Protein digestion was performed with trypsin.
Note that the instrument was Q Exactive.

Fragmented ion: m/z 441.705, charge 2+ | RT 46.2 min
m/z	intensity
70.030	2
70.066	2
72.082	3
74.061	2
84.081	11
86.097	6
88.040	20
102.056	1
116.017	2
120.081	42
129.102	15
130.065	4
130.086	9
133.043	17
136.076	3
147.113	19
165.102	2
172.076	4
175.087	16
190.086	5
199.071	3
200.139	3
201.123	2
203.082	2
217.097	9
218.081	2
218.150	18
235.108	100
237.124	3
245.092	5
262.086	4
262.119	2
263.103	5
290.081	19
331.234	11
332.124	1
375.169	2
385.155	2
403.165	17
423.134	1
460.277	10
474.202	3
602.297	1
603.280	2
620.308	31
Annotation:
  84.081 immonium K-NH3
  86.097 immonium L/I
  88.040 a1
  102.056 immonium E
  120.081 immonium F
  129.102 y1-H2O
  130.086 y1-NH3
  133.043 immonium C(cam)
  147.113 y1
  200.139 y2-H2O
  201.123 y2-NH3
  218.150 y2
  235.108 a2
  245.092 b2-H2O
  262.086 internal C[Carbamidomethyl]E-CO
  263.103 b2
  290.081 internal C[Carbamidomethyl]E
  331.234 y3
  385.155 internal C[Carbamidomethyl]EL-H2O
  403.165 internal C[Carbamidomethyl]EL
  423.134 b3
  460.277 y4
  474.202 internal C[Carbamidomethyl]ELA
  602.297 y5-H2O
  603.280 y5-NH3
  620.308 y5
Potential peptides: {"DFC[Carbamidomethyl]ELAK": "very high"}
Mods: carbamidomethylation on C3
Chemical formula: C38H59N9O13S
Bond coverage: 5 of 6
Peptide ends: one end was not made by the enzyme